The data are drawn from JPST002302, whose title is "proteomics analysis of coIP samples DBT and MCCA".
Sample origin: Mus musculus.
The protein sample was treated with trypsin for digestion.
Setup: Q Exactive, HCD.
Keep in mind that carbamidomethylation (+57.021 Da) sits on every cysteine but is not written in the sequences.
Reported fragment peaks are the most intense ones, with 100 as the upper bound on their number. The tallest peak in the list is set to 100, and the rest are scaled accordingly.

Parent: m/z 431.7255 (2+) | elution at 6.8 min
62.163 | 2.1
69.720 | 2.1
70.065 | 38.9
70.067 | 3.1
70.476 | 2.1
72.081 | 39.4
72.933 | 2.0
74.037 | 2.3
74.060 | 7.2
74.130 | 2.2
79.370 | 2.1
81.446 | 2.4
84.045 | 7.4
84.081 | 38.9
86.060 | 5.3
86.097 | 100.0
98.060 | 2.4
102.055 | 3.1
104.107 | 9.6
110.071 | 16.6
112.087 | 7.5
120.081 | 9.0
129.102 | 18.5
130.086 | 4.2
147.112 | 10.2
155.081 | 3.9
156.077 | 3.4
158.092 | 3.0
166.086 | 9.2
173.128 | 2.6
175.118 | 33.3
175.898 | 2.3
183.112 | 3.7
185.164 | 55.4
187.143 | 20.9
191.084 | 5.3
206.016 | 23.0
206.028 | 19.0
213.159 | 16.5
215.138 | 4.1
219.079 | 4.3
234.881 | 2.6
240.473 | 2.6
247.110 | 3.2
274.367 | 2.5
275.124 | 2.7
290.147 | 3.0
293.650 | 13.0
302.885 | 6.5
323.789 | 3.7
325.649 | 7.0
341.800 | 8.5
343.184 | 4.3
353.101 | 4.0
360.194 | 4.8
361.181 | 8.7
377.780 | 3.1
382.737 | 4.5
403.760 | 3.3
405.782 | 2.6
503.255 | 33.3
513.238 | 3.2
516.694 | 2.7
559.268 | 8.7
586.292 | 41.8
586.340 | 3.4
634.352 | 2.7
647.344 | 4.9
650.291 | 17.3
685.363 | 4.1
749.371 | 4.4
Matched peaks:
86.10,imm. L/I
185.16,a2
586.29,y6-CH4SO
72.08,imm. V
175.12,y1
503.26,y5
650.29,y6
213.16,b2
293.65,y6-CH4SO++
361.18,y3
112.09,imm. R-NH3
325.65,y6++
191.08,internal-M(ox)A-CO
360.19,b3
219.08,internal-M(ox)A
685.36,y7-CH4SO
247.11,internal-VM(ox)
290.15,y2
158.09,y1-NH3
ID: LVM(ox)AAAN(deam)R
How sure: very strong, 99%
Other possibilities: none
Mods: oxidation on M3 and deamidation on N7
Elemental formula: C35H63N11O12S
Intensity explained: 52%
Bonds covered: 5 of 7
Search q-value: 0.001
Species: Mus musculus